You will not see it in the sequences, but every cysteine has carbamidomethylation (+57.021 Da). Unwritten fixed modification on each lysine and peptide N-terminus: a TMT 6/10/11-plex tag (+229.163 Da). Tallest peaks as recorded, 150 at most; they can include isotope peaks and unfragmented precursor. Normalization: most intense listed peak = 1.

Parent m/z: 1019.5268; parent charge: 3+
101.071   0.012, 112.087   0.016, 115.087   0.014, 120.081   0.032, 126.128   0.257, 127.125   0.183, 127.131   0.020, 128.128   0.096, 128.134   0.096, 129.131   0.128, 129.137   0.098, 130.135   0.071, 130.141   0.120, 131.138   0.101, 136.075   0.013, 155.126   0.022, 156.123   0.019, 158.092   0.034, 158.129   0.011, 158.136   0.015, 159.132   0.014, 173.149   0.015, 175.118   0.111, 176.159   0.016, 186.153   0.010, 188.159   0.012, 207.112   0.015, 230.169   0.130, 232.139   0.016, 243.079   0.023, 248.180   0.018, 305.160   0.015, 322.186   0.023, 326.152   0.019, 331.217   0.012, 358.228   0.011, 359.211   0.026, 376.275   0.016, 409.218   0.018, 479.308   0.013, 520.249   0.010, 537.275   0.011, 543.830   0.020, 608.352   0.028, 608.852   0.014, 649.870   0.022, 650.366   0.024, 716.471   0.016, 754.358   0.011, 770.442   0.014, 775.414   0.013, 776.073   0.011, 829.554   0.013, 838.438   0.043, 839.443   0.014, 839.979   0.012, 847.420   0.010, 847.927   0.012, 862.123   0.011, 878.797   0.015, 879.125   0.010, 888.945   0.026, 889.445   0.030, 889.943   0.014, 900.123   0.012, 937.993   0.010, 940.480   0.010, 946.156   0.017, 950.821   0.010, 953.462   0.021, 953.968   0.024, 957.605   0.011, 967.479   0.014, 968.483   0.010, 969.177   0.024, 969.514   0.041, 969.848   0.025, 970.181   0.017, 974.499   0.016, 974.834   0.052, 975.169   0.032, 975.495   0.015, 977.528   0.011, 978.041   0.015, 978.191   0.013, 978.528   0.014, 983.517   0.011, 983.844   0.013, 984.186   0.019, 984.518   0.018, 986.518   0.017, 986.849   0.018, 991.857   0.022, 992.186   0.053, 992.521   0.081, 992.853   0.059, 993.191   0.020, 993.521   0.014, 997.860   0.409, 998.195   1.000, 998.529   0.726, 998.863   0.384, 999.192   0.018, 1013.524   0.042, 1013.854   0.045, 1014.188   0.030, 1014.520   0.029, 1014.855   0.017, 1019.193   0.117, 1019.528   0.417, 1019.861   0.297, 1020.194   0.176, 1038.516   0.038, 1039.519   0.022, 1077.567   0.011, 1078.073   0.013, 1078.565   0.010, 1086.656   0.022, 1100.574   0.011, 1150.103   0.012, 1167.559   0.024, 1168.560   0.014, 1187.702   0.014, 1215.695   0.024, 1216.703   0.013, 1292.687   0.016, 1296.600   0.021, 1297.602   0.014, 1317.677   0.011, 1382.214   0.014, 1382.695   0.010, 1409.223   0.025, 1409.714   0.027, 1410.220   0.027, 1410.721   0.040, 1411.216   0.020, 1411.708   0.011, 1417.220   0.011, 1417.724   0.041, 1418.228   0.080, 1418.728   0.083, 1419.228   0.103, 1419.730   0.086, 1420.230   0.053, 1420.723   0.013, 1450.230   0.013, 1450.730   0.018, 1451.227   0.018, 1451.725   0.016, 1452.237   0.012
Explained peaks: 175.12 y1 +R | 322.19 y2 +F | 409.22 y3 +S | 537.28 y4 +Q | 650.37 y5 +L | 838.44 y7 +ST | 967.48 y8 +E | 1038.52 y9 +A | 1167.56 y10 +E | 1296.60 y11 +E | 847.42 y14^2+ +LQR | 359.21 b1 +E | 716.47 b2 +K | 829.55 b3 +L | 957.61 b4 +Q | 479.31 b4^2+ | 1086.66 b5 +E | 543.83 b5^2+ | 1215.70 b6 +E | 608.35 b6^2+ | 158.09 y1-NH3 | 305.16 y2-NH3 | 520.25 y4-NH3 | 1100.57 b14-H2O^2+ | 331.22 a1 | 1187.70 a6 | 997.86 prec-CH4SO^3+ | 1013.52 prec-NH3^3+ | 1019.19 prec^3+ | 101.07 imm Q | 112.09 imm R-NH3 | 120.08 imm F | 230.17 intact tag | 126.13 reporter ion | 127.13 reporter ion | 127.13 reporter ion | 128.13 reporter ion | 128.13 reporter ion | 129.13 reporter ion | 129.14 reporter ion | 130.14 reporter ion | 130.14 reporter ion | 131.14 reporter ion | 608.85 b6^2+ isotope | 839.44 y7 isotope | 847.93 y14^2+ isotope | 968.48 y8 isotope | 998.20 prec-CH4SO^3+ isotope | 998.53 prec-CH4SO^3+ 2nd isotope | 998.86 prec-CH4SO^3+ 3rd isotope | 1013.85 prec-NH3^3+ isotope | 1014.19 prec-NH3^3+ 2nd isotope | 1014.52 prec-NH3^3+ 3rd isotope | 1019.53 prec^3+ isotope | 1019.86 prec^3+ 2nd isotope | 1020.19 prec^3+ 3rd isotope | 1039.52 y9 isotope | 1168.56 y10 isotope | 1216.70 b6 isotope | 1297.60 y11 isotope
Possible sequences: {"EKLQEEM[+15.9949]LQREEAESTLQSFR isolated at M+1": "high, 90%"}
Elemental formula: C124[13C]8H217N33[15N]2O45S | Monoisotopic mass: 3054.5698 Da | Matched intensity: 74% | Neutral mass: 3055.559 Da (M+1 peak) | Residues the ladder does not order: L8-R10, S15-T16

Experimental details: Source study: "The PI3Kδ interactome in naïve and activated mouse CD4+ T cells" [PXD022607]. organism=Mus musculus. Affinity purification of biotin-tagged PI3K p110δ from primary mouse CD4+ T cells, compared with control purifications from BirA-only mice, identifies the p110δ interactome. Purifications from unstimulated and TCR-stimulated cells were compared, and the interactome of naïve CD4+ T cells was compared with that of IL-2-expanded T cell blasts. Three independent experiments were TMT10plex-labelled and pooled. Conditions of this sample: material: CD4+ T cell blasts; extract: streptavidin affinity purification; mixed: p110δ-AviTag vs control pull-down, unstimulated vs TCR-stimulated. Digestion protease: trypsin. Spectra from Q Exactive Plus, fragmentation method HCD.